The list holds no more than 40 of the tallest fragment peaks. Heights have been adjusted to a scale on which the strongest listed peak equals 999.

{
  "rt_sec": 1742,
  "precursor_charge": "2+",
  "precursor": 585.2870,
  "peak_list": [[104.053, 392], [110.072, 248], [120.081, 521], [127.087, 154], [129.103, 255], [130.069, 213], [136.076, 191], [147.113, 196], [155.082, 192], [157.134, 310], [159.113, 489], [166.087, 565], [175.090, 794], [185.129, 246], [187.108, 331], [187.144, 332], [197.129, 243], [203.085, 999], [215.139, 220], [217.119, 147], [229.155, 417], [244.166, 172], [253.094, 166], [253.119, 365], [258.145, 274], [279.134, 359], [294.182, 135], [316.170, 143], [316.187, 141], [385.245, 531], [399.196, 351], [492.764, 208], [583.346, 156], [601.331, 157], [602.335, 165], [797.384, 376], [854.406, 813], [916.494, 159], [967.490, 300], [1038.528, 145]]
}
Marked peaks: 104.053: imm M; 120.081: imm F; 127.087: int(GP-CO); 129.103: y1-H2O; 136.076: imm Y; 147.113: y1; 155.082: int(GP); 157.134: int(AL-CO); 175.090: a2; 185.129: int(AL); 203.085: b2; 294.182: y2; 316.170: b3; 399.196: y6++; 797.384: y6; 854.406: y7; 967.490: y8; 1038.528: y9
Top candidate: MALGPDYQFK (confidence 0.99)
Precursor error: +0.7 ppm
Cleavages seen: 6 of 9
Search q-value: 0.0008
Organism: Legionella pneumophila
Residues whose order the peaks leave open: P5-Q8

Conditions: Taxonomy: Legionella pneumophila. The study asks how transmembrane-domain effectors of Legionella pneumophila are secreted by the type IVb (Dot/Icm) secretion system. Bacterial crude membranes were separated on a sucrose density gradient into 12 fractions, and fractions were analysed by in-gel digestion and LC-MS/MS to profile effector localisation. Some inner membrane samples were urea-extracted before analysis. Digestion was done with trypsin. Tandem mass spectra were obtained on Q Exactive by means of HCD fragmentation.